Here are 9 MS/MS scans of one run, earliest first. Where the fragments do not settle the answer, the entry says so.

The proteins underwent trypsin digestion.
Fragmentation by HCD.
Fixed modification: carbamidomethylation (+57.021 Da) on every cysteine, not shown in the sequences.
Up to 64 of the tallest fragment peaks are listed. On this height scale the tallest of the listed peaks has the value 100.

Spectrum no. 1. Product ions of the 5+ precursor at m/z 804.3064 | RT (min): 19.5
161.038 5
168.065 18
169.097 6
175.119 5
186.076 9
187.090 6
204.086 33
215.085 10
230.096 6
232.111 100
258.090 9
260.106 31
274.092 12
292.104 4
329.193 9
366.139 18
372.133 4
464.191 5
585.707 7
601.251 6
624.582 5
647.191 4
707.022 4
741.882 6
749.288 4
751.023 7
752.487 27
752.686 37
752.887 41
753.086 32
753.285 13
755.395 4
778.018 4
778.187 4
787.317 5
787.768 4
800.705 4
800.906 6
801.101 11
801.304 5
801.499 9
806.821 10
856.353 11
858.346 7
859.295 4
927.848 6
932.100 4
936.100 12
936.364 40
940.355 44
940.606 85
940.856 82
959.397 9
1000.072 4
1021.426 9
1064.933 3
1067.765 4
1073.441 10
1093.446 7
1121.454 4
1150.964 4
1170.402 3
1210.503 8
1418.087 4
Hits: {"CVPCNCN[+0.9840]GHSNQCQDGSGICVNCQHNTAGEHCER": 0.60, "CVPCNCNGHSN[+0.9840]QCQDGSGICVNCQHNTAGEHCER": 0.10, "CVPCN[+0.9840]CNGHSNQCQDGSGICVNCQHNTAGEHCER": 0.10, "something unlisted": 0.20}
Too few site-determining ions to place the modification firmly.
Explained peaks under the best match: y1+ (175.12), a2+ (232.11), b2+ (260.11), internal PCN (372.13), y3+ (464.19), y4+ (601.25), y15+++ (624.58), internal PCNCN[+0.9840] (647.19), y32^5 (752.49), y32^5 M+1 (752.69), y32^5 M+2 (752.89), y32^5 M+3 (753.09), y6+ (787.32), prec-H2O^5 (800.71), prec-NH3^5 (800.91), prec-NH3^5 M+1 (801.10), prec-NH3^5 M+2 (801.30), prec-NH3^5 M+3 (801.50), y13++ (806.82), y14++ (856.35), y7+ (858.35), b14++ (859.30), y15-NH3++ (927.85), y15++ (936.36), y8+ (959.40), y17++ (1021.43), y18++ (1064.93), y9+ (1073.44), y19++ (1093.45), y20++ (1150.96), y10+ (1210.50)

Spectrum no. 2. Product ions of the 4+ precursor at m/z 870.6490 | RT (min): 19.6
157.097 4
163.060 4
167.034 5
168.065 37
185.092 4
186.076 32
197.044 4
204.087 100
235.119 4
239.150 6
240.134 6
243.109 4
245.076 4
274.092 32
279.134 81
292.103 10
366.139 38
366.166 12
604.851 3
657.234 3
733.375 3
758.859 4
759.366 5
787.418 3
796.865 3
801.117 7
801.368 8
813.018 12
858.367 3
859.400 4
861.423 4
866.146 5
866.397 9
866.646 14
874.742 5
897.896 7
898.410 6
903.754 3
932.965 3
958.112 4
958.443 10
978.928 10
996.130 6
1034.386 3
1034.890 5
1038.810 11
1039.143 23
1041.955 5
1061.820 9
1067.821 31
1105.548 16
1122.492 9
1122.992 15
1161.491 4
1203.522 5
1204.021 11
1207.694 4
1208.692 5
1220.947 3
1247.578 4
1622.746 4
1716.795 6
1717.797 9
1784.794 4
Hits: {"KQPHGGQQKPSYGSGYQSHQGQQQSYNQSPY": 0.90}
Modified residues: none
Chemical formula: C149H215N47O51
Specificity: one end was not made by the enzyme
Explained peaks: b2-H2O+ (239.15), b2-NH3+ (240.13), internal GGQ (243.11), y2+ (279.13), y3+ (366.17), b7+ (733.38), y7+ (858.37), b8+ (861.42), prec-H2O++++ (866.15), prec-NH3++++ (866.40), prec-NH3++++ M+1 (866.65), b24+++ (874.74), b25+++ (903.75), b26+++ (958.11), b18++ (958.44), b27+++ (996.13), b28+++ (1038.81), b28+++ M+1 (1039.14), b29+++ (1067.82), b23++ (1247.58)

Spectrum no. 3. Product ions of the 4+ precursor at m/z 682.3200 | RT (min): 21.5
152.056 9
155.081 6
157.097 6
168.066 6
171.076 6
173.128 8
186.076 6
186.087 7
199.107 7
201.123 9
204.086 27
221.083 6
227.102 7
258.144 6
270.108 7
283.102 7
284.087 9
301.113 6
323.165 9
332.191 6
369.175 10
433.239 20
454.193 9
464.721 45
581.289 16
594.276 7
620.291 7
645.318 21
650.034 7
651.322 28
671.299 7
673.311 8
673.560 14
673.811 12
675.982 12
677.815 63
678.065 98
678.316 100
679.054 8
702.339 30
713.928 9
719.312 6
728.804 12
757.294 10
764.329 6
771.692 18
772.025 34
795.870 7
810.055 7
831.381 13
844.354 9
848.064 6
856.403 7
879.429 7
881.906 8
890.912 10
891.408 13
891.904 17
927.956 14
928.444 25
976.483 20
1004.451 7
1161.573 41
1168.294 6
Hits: {"QGDLGCGSPPHRPPAPSSPEGPDTGQK": 0.99}
Modified residues: only the fixed ones
Chemical formula: C113H176N36O41S
Specificity: one end was not made by the enzyme
Explained peaks: internal GP (155.08), b2+ (186.09), internal PE-CO (199.11), internal PE (227.10), y2-NH3+ (258.14), internal GPD (270.11), b3-H2O+ (283.10), b3-NH3+ (284.09), b3+ (301.11), y6++ (323.17), y3+ (332.19), internal PSSP (369.18), y4+ (433.24), b5-NH3+ (454.19), y9++ (464.72), y6+ (645.32), y19+++ (651.32), prec-H2O++++ (677.82), prec-NH3++++ (678.07), prec-NH3++++ M+1 (678.32), y7+ (702.34), b8-H2O+ (757.29), y23+++ (771.69), y23+++ M+1 (772.03), y8+ (831.38), b17++ (856.40), y17++ (879.43), b18-H2O++ (890.91), b18-NH3++ (891.41), b18-NH3++ M+1 (891.90), y18++ (927.96), y19++ (976.48), b20-NH3++ (1004.45)

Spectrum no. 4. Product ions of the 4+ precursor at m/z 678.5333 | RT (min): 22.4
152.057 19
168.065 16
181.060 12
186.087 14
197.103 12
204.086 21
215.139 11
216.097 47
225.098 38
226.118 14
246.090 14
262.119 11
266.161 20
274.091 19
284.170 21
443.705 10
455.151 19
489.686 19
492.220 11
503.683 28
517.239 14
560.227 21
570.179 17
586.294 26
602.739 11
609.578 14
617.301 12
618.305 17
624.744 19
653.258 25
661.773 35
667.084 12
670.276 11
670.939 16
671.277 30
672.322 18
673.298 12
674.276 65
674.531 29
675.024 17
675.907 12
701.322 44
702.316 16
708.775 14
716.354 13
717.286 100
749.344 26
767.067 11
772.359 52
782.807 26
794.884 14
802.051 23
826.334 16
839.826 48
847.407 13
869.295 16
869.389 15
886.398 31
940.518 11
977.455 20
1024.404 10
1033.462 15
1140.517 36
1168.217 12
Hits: {"HSDDN[+0.9840]GQNHLEGQMNFNADSSQHK": 0.95}
Modified residues: deamidation on N5
Chemical formula: C108H159N37O44S
Explained peaks: internal GQ (186.09), a2+ (197.10), internal SQ (216.10), b2+ (225.10), internal MN (246.09), internal NF (262.12), y2-H2O+ (266.16), y2+ (284.17), y8++ (443.71), b4+ (455.15), b9++ (503.68), y9++ (517.24), b10++ (560.23), b5+ (570.18), y5+ (586.29), b11++ (624.74), b12++ (653.26), b18+++ (670.94), b18+++ M+1 (671.28), prec-NH3++++ (674.28), prec-NH3++++ M+1 (674.53), y6+ (701.32), b13-NH3++ (708.78), b13++ (717.29), y7+ (772.36), b14++ (782.81), b15++ (839.83), b8+ (869.30), y8+ (886.40), y9+ (1033.46)

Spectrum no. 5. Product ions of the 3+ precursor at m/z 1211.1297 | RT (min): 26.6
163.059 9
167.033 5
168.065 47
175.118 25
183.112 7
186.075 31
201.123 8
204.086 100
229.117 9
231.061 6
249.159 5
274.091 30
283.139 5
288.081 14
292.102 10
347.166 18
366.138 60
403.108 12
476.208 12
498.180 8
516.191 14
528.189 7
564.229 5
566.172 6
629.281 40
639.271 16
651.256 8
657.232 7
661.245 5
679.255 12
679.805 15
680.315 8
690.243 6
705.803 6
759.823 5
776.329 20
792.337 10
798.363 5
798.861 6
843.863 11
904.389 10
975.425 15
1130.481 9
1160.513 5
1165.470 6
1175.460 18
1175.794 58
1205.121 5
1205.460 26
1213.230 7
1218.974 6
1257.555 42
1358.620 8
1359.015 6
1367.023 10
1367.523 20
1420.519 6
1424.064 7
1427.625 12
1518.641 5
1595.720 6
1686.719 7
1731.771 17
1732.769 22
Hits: unidentified

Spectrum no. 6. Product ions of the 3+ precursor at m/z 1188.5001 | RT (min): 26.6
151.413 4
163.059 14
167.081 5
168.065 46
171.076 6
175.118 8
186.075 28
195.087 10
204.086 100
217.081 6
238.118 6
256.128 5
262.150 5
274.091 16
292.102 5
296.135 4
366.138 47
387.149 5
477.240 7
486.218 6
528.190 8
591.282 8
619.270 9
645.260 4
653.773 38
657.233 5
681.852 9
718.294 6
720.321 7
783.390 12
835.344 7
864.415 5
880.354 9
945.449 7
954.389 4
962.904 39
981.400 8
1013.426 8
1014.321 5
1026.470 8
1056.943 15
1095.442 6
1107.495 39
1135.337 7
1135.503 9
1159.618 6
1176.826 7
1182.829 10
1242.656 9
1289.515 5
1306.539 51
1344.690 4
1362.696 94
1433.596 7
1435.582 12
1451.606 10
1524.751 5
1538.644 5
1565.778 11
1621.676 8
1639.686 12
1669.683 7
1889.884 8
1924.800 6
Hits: {"SETSVAN[+0.9840]GSQSESSVSTPSASFEPNNTCENSQSR": 0.75, "something unlisted": 0.25}
Explained peaks: y1+ (175.12), b2+ (217.08), internal PSA-H2O (238.12), internal PSA (256.13), y2+ (262.15), b4-H2O+ (387.15), y4+ (477.24), b5-H2O+ (486.22), y5+ (591.28), internal PSASFE (619.27), y11-NH3++ (645.26), y11++ (653.77), y12++ (718.29), y6+ (720.32), y14++ (835.34), y7+ (880.35), y17-NH3++ (954.39), y17++ (962.90), y8+ (981.40), y18++ (1013.43), y19++ (1056.94), y9+ (1095.44), prec-NH3+++ (1182.83), y11-NH3+ (1289.52), y11+ (1306.54), b15-H2O+ (1433.60), y12+ (1435.58), b15+ (1451.61), b16+ (1538.64), b17-H2O+ (1621.68), b17+ (1639.69), y14+ (1669.68), y17+ (1924.80)

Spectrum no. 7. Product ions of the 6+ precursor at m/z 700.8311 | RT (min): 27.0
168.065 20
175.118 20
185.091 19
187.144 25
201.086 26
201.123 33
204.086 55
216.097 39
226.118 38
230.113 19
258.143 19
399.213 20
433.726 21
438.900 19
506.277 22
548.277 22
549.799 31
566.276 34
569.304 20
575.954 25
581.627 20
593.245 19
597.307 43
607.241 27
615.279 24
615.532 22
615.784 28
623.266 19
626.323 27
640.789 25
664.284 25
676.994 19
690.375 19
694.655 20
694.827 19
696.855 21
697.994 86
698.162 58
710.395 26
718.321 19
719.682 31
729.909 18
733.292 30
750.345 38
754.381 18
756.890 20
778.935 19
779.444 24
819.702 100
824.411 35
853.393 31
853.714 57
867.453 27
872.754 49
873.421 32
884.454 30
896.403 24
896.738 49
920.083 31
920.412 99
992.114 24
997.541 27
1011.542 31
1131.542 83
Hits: {"NTRPQISSLTQSQAETPSGDMHQ[+0.9840]HEGHIPNAVDSCLQK": 0.40, "NTRPQISSLTQSQAETPSGDMHQHEGHIPNAVDSCLQK selected as M+1": 0.25, "NTRPQISSLTQSQ[+0.9840]AETPSGDMHQHEGHIPNAVDSCLQK": 0.05, "NTRPQISSLTQ[+0.9840]SQAETPSGDMHQHEGHIPNAVDSCLQK": 0.05, "something unlisted": 0.25}
Explained peaks under the best match: b2+ (216.10), y2-NH3+ (258.14), b7++ (399.21), b8-H2O++ (433.73), y4+ (548.28), b10++ (549.80), y10++ (566.28), b5+ (597.31), prec-NH3^6 (697.99), prec-NH3^6 M+1 (698.16), b6+ (710.40), y6+ (750.35), b14++ (756.89), y23+++ (853.71), b8+ (884.45), y24+++ (896.74), y25+++ (920.41), y27+++ (992.11), b9+ (997.54), y10+ (1131.54)

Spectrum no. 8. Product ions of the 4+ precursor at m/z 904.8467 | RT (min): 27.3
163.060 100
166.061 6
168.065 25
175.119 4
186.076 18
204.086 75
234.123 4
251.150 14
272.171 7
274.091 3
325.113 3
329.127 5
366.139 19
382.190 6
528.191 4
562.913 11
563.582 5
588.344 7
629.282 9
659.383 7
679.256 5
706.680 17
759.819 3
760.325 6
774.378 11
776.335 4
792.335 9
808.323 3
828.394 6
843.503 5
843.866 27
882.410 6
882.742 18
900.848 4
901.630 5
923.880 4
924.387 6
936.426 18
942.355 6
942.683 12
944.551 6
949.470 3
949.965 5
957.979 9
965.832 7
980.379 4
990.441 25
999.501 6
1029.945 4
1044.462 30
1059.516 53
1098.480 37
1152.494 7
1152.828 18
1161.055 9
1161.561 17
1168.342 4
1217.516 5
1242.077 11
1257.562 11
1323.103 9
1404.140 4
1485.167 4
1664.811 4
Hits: {"LDDGDYLCEDGCQNN[+0.9840]CPACTPGQAQHYEGDR": 0.40, "LDDGDYLCEDGCQN[+0.9840]NCPACTPGQAQHYEGDR": 0.40, "LDDGDYLCEDGCQ[+0.9840]NNCPACTPGQAQHYEGDR": 0.05, "something unlisted": 0.15}
Too few site-determining ions to place the modification firmly.
Explained peaks under the best match: y1+ (175.12), y15+++ (562.91), y11++ (629.28), b6+ (679.26), y13++ (759.82), y6+ (776.34), b7+ (792.34), y15++ (843.87), y16++ (923.88), y16++ M+1 (924.39), y24+++ (942.36), y24+++ M+1 (942.68), y11+ (1257.56)

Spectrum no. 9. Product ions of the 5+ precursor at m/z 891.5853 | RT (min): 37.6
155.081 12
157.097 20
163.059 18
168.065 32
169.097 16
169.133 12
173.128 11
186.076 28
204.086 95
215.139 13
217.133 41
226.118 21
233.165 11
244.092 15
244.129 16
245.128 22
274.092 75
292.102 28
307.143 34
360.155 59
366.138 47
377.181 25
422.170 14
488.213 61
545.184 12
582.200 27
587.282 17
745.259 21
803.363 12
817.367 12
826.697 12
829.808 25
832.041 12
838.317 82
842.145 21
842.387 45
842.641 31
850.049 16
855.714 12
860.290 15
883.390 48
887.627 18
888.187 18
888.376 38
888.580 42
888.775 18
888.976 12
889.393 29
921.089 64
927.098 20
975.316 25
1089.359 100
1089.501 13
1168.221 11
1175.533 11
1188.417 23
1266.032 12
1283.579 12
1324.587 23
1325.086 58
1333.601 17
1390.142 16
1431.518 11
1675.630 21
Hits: {"GVSLTN[+0.9840]HHFYDESKPFTCLDGSATIPFDQVNDDYCDCK": 0.70, "something unlisted": 0.30}
Explained peaks: b2+ (157.10), b3-H2O+ (226.12), b3+ (244.13), y2+ (307.14), internal PFD (360.16), y3+ (422.17), internal PFDQ (488.21), y8++ (545.18), y4+ (582.20), internal PFDQV (587.28), y5+ (745.26), y13-NH3++ (829.81), b22+++ (832.04), y13++ (838.32), b23+++ (855.71), y6+ (860.29), prec-NH3^5 (888.19), b24+++ (889.39), b25+++ (927.10), y7+ (975.32), y8+ (1089.36), b29+++ (1089.50), b20++ (1175.53), y9+ (1188.42), b24-H2O++ (1324.59), b24-NH3++ (1325.09), b24++ (1333.60), b25++ (1390.14), y11+ (1431.52), y13+ (1675.63)